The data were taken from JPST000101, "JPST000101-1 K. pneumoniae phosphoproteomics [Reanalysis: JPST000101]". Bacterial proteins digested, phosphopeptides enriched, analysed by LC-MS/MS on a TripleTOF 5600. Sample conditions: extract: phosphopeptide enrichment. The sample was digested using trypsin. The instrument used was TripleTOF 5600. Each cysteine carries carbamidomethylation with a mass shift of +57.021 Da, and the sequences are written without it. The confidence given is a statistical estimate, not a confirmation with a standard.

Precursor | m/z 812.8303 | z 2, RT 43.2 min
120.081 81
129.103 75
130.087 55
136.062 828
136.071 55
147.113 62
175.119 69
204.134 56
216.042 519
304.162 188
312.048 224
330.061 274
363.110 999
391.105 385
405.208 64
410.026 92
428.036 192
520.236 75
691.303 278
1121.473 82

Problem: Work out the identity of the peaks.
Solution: 363.11 a_2+ | 216.04 a_1+ | 391.11 b_2+ | 691.30 y_7+ | 1121.47 y_11+ | 120.08 Imm-F | 129.10 y_1-H2O+ | 520.24 y_5+ | 405.21 y_4+ | 147.11 y_1+ | 204.13 y_2+ | 130.09 y_1-NH3+

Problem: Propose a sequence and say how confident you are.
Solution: Y(ph)FIDESVGNDSNGK (secure)